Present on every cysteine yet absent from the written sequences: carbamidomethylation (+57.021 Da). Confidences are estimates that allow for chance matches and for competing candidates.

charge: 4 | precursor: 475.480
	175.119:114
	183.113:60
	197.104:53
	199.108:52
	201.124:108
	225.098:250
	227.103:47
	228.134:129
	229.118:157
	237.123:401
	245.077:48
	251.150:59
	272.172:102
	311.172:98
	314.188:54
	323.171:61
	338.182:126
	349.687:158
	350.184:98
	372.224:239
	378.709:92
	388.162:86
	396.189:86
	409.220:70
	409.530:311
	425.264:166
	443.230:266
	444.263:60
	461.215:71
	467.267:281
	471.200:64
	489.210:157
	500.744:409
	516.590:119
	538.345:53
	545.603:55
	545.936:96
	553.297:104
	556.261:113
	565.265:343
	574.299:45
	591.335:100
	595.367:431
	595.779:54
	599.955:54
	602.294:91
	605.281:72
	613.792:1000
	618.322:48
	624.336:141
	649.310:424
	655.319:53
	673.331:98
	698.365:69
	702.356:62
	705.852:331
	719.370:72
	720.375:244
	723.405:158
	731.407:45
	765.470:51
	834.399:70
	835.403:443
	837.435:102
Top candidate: TYSHLAPEDEEQARPR
P(correct): 0.99
Formula: C80H123N25O29
Matched intensity: 59%
Cleavages seen: 13 of 15
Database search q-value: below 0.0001
From protein: Heterodisulfide reductase subunit B (hdrB, O66718)
Position in protein: 182-197
Observed mass: 1897.891 Da
Fragment assignments: {"y(1)": 175.119, "SH-CO internal": 197.104, "PE-CO internal": 199.108, "SH internal": 225.098, "PE internal": 227.103, "a(2)": 237.123, "ED internal": 245.077, "HL internal": 251.150, "y(2)": 272.172, "y(5)^2": 314.188, "SHL internal": 338.182, "y(6)^2": 378.709, "YSH internal": 388.162, "SHLA internal": 409.220, "y(10)^3": 409.530, "y(7)^2": 443.230, "a(4)": 461.215, "b(4)-H2O": 471.200, "b(4)": 489.210, "y(8)^2": 500.744, "y(13)^3": 516.590, "y(14)^3": 545.603, "y(14)^3 13C": 545.936, "y(9)-H2O^2": 556.261, "y(9)^2": 565.265, "a(5)": 574.299, "y(15)^3": 599.955, "b(5)": 602.294, "y(10)-NH3^2": 605.281, "y(10)^2": 613.792, "y(11)^2": 649.310, "b(6)-H2O": 655.319, "b(6)": 673.331, "y(12)^2": 705.852}

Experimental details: Source organism: Aquifex aeolicus. Conditions of this sample: strain: VF5; material: cells; medium: SME mineral medium with thiosulfate under H2/CO2; time: late exponential phase; extract: total protein extract (5% SDS), S-Trap digestion. The protein sample was treated with trypsin for digestion. These are HCD spectra acquired on Q Exactive.